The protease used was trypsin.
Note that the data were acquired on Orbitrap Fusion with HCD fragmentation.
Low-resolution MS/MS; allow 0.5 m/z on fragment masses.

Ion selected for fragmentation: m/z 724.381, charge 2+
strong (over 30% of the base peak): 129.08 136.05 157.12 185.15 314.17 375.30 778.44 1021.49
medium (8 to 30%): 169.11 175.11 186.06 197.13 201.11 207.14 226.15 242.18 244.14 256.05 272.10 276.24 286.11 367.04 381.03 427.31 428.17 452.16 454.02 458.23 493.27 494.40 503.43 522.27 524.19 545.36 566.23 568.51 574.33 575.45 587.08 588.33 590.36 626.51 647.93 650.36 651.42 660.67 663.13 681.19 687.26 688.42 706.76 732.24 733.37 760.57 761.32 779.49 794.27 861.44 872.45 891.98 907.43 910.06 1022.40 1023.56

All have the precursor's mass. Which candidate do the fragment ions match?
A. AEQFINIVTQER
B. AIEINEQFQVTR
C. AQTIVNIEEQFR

AIEINEQFQVTR, choice B. Series b and y, matched ions: 3 for A, 13 for B and 3 for C.

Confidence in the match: confident, 99%
Peak labels: [(157.12, "a2 or y1-H2O"), (175.11, "y1"), (185.15, "b2"), (276.24, "y2"), (286.11, "a3"), (314.17, "b3"), (375.30, "y3"), (427.31, "b4"), (503.43, "y4"), (524.19, "b5-NH3"), (650.36, "y5"), (778.44, "y6"), (779.49, "y6 13C"), (907.43, "y7"), (1021.49, "y8"), (1022.40, "y8 13C")]